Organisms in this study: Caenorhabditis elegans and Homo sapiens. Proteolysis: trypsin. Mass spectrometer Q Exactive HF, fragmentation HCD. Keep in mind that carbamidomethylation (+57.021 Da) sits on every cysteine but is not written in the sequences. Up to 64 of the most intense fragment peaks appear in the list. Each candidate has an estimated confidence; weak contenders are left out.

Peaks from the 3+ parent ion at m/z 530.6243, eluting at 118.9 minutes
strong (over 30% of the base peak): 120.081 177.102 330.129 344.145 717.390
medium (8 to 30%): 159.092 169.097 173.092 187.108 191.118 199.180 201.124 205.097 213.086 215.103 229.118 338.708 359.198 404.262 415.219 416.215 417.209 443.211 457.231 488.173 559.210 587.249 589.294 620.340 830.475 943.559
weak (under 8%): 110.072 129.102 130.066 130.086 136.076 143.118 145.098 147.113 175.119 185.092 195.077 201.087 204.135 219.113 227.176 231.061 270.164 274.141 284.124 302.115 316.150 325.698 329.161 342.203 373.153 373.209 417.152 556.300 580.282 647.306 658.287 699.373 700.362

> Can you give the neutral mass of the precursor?
With 1.00728 as the proton mass, (m/z − 1.00728) × 3 = 1588.851 Da.

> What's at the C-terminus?
The residue is lysine (K).

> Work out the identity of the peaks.
147.11 y1, 404.26 y3, 620.34 y5, 717.39 y6, 359.20 y6²⁺, 830.48 y7, 943.56 y8, 205.10 b2, 647.31 b6, 129.10 y1-H2O, 130.09 y1-NH3, 699.37 y6-H2O, 700.36 y6-NH3, 177.10 a2, 185.09 internal-PS, 187.11 internal-VD-CO, 199.18 internal-II-CO, 201.12 internal-DI-CO, 215.10 internal-VD, 227.18 internal-II, 229.12 internal-DI, 231.06 internal-DD, 330.13 internal-VDD, 342.20 internal-DII, 344.15 internal-DDI, 443.21 internal-VDDI, 457.23 internal-DDII, 120.08 F immonium

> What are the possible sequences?
GFVDDIIIPSETRK
Estimated probability: 0.99

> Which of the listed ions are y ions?
y1, y3, y5, y6, y7 and y8.

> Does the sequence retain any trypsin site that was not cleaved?
The count is 1, after R13.

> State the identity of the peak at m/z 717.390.
Ion y6 is the peak at m/z 717.390: the last 6 residues (PSETRK), charge 1+.

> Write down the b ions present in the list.
b2 and b6.